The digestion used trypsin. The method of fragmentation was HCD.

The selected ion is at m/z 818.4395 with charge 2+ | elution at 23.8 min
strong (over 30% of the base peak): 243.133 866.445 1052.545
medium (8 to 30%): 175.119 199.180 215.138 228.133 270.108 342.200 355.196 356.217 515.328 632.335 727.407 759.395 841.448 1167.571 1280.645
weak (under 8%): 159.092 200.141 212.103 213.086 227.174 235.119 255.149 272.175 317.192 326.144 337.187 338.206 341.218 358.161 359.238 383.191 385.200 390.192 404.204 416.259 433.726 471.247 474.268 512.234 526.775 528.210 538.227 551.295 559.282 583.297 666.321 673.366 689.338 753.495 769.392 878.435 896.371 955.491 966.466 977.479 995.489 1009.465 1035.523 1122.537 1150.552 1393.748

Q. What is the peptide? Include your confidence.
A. LELIDPNNPDVVAAR
Match confidence: 0.99

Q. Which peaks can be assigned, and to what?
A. y1 = 175.119; y3 = 317.192; y4 = 416.259; y5 = 515.328; y7 = 727.407; y8 = 841.448; y9 = 955.491; y10 = 1052.545; y10++ = 526.775; y11 = 1167.571; y12 = 1280.645; y13 = 1393.748; b2 = 243.133; b3 = 356.217; y10-NH3 = 1035.523; y11-NH3 = 1150.552; b3-H2O = 338.206; a2 = 215.138; internal LI-CO = 199.180; internal PN = 212.103; internal DP = 213.086; internal LI = 227.174; internal PNN = 326.144; internal VVAA = 341.218; internal LID = 342.200; internal PNNPD = 538.227

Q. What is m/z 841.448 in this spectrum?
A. m/z 841.448, ion y8, the last 8 residues (NPDVVAAR), charge 1+.

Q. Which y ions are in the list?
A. y1, y3, y4, y5, y7, y8, y9, y10, y11, y12 and y13.

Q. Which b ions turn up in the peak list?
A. b2 and b3.

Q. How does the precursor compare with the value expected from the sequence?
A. The m/z calculates to 818.4387, so the error is +1.0 ppm.